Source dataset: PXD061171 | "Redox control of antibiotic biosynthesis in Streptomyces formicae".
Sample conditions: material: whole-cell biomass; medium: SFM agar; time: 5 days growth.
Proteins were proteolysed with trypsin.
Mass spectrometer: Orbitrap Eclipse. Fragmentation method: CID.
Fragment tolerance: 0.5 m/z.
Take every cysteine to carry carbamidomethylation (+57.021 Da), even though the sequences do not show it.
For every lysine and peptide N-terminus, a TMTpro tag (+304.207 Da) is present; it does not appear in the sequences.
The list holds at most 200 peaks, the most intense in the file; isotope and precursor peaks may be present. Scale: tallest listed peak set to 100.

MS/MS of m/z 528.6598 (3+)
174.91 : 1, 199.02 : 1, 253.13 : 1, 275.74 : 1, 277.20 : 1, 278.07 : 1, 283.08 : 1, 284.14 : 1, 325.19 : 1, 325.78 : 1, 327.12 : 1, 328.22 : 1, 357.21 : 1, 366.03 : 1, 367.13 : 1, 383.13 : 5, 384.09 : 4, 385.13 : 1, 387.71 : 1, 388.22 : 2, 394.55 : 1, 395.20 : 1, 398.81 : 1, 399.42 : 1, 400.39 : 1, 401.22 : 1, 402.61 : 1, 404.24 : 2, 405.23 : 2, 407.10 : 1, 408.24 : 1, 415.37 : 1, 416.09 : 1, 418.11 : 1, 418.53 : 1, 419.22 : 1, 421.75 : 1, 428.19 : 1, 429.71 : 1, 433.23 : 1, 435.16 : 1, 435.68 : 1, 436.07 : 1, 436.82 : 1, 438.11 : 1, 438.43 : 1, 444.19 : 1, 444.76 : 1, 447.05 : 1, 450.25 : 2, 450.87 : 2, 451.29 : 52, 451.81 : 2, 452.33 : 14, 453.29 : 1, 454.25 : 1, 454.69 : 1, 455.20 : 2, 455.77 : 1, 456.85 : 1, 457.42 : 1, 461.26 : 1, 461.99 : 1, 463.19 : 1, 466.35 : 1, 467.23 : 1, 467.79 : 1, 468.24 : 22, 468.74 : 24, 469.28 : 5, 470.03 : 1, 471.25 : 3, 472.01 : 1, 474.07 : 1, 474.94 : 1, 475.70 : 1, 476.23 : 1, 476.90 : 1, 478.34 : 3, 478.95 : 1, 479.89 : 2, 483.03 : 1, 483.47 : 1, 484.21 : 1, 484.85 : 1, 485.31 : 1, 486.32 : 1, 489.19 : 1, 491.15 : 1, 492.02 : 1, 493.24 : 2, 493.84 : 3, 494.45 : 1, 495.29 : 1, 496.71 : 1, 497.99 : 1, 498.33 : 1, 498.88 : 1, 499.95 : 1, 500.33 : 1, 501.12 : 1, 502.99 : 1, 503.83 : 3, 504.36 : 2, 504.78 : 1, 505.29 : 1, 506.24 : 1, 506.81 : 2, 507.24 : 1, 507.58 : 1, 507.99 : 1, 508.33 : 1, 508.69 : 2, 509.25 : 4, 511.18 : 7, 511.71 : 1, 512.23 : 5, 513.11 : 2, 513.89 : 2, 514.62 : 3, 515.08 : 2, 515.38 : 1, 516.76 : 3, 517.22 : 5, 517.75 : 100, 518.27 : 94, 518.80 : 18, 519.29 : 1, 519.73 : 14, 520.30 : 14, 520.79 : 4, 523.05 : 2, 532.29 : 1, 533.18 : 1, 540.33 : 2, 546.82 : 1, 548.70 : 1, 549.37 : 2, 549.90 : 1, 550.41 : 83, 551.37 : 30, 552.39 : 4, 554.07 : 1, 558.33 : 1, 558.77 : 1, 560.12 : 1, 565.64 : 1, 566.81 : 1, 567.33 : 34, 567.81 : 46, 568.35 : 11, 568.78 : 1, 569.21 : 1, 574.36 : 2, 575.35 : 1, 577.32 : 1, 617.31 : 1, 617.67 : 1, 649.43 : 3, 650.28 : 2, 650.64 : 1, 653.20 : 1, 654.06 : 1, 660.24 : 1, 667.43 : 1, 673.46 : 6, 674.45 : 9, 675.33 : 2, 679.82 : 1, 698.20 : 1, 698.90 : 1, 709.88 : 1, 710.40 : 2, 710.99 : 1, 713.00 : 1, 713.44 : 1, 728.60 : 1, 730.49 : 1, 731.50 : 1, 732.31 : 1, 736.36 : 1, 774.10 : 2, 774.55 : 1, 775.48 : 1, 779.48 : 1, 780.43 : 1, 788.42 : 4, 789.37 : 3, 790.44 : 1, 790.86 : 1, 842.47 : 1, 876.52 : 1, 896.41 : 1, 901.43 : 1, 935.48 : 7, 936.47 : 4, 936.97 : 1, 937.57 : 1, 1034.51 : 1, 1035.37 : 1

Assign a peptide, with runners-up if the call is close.
LSPADFVVK 0.99

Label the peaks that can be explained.
y1 (451.29) | b6++ (468.74) | b7++ (517.75) | y2 (550.41) | y2 isotope (551.37) | b8++ (567.81) | a3 (574.36) | y3 (649.43) | y3 isotope (650.28) | b4 (673.46) | b5 (788.42) | b6 (935.48) | b6 isotope (936.47)

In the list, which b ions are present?
b4, b5, b6, b7 and b8.